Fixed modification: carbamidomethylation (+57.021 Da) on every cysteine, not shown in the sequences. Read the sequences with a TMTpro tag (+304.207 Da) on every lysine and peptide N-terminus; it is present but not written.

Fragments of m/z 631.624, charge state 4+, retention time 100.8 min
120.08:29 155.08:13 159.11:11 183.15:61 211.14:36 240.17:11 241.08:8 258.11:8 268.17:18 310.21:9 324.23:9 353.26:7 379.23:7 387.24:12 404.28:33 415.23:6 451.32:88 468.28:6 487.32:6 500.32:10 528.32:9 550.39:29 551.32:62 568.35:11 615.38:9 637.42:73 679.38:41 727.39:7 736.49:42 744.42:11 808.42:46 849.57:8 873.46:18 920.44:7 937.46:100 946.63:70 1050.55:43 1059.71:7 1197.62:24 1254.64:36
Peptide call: VM[Oxidation]QEEIFGPILPIVSVK (99%)
PTMs: oxidation on M2; Formula: C105[13C]14H197N21[15N]4O31S; Calculated mass: 2522.4679 Da; Share of listed intensity explained: 91%; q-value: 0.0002; Organism: Rattus norvegicus; Residues the ladder does not order: P9-I10
Fragment ions:
451.32 y1
550.39 y2
637.42 y3
736.49 y4
849.57 y5
946.63 y6
1059.71 y7
404.28 b1
551.32 b2
679.38 b3
808.42 b4
937.46 b5
1050.55 b6
1197.62 b7
1254.64 b8
487.32 b2-CH4SO
615.38 b3-CH4SO
744.42 b4-CH4SO
873.46 b5-CH4SO
920.44 b5-NH3
155.08 GP internal
183.15 PI-CO internal
211.14 PI internal
258.11 QE internal
268.17 GPI internal
310.21 PIV internal
324.23 PIL internal
415.23 IFGP internal
120.08 immonium F

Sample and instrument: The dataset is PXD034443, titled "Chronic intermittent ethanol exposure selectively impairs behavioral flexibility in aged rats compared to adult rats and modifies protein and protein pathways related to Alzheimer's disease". Sample from Rattus norvegicus. Sample details: material: hippocampus; time: young adult (8 weeks old at start); tmt mix: ethanol gavage and water gavage rats; fraction: 13. The digestion used trypsin. Measurements were performed with Q Exactive HF as the instrument.